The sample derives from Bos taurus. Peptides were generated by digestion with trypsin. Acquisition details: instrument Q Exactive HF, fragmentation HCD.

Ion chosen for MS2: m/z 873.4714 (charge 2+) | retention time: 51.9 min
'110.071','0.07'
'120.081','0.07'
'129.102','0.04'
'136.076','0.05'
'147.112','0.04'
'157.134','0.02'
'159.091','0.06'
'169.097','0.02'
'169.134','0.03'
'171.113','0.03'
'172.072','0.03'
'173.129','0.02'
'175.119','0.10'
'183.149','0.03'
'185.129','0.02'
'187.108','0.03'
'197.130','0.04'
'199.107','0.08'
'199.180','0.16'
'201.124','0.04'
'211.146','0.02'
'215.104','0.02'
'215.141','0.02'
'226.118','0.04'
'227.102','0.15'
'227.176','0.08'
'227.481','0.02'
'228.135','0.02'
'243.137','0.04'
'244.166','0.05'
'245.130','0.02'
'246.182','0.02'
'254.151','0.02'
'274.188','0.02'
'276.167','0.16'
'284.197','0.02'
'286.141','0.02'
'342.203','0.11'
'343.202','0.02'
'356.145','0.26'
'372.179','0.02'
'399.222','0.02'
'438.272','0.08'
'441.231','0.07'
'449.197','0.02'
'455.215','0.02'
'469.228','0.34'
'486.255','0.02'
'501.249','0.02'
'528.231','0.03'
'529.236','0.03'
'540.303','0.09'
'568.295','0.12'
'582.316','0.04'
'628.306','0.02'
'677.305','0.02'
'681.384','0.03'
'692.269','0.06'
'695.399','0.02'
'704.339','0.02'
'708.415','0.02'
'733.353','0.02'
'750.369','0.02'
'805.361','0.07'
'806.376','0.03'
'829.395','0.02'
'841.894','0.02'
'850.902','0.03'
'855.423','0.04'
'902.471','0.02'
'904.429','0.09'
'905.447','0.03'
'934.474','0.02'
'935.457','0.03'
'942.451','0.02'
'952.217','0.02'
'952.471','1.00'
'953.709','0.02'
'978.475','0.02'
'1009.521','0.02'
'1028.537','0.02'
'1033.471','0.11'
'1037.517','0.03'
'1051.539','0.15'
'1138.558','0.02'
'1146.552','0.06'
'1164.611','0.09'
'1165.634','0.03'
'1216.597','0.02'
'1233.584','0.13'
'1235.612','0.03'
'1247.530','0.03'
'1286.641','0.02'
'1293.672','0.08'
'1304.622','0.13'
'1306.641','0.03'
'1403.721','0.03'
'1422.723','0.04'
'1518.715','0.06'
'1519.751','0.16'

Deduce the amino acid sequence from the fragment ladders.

From precursor m/z 873.4714 and charge 2+, the neutral mass comes to 1744.928 Da.

y ladder, read from the C-terminal end, beginning with water plus a proton (19.018):
y1 175.119: +156.101 = R
y2 276.167: +101.048 = T
y 855.423: +579.256 = a stretch that the mass alone does not identify
y 952.471: +97.048 = P
y 1051.539: +99.068 = V
y 1164.611: +113.072 = L/I
y 1293.672: +129.061 = E
y 1422.723: +129.051 = E
The whole peptide (MH+) lies 323.21 above the last y ion, matching a stretch that the mass alone does not identify

b series, read from the N-terminus, starting from a proton (1.007):
b2 227.176: +226.169 = maybe L/I + L/I
b 582.316: +355.140 = a stretch that the mass alone does not identify
b 695.399: +113.083 = L/I

From b 227.176, y 1422.723 and the neutral mass: 97.04 = P

From these steps alone: (226.169 Da)PEELVP(579.256 Da)TR. I and L are not distinguished.

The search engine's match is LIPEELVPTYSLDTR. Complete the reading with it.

The gap of 226.169 is LI, calculated 226.168.
The gap of 579.256 is TYSLD, calculated 579.254.
The whole peptide comes to 1744.925 Da, against 1744.928 measured.

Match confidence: almost certain
Peak annotations: immonium Y 136.076; y1 175.119; a2 199.180; b2 227.176; y2 276.167; int ELV 342.203; int PEE 356.145; int EEL 372.179; int IPEE 469.228; int PEELV 568.295; b5 582.316; b6 695.399; y7 855.423; y8-H2O 934.474; y8-NH3 935.457; y8 952.471; y9 1051.539; y10 1164.611; y11 1293.672; y12 1422.723; y13 1519.751